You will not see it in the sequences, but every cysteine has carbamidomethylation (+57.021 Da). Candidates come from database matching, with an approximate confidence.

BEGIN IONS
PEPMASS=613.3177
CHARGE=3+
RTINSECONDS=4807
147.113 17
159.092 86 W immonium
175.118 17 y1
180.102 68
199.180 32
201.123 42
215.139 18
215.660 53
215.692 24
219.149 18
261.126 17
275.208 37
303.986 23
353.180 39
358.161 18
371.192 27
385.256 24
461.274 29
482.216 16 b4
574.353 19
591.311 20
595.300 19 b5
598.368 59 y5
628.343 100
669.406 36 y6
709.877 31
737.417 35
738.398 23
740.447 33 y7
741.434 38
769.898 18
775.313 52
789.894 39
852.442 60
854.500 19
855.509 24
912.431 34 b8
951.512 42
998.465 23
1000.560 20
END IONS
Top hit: HNVMISTEWAAPNVLR (strong)
Mods: none; Formula: C81H128N24O23S; Calculated monoisotopic mass: 1836.9305 Da; Precursor mass error: +0.4 ppm; Intensity explained: 22%; Backbone bonds with an ion: 7 of 15; Protein's organism: Bos taurus; Neutral mass: 1836.931 Da; Order taken from the database: H1-M4, S6-E8, P12-L15
Another precursor seems to contribute: LM[Oxidation]CPQEIVDYIADKK, charge 3, m/z 613.64; its peaks: 147.113 is y1, 261.126 is b2, 275.208 is y2, 461.274 is y4, 574.353 is y5, 737.417 is y6, 775.313 is b6, 951.512 is y8

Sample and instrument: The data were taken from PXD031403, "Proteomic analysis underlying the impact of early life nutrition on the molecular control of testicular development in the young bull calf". The sample derives from Bos taurus. The sample: material: testes parenchyma. Proteins were proteolysed with trypsin. The measurements used Q Exactive as the mass spectrometer and HCD for fragmentation.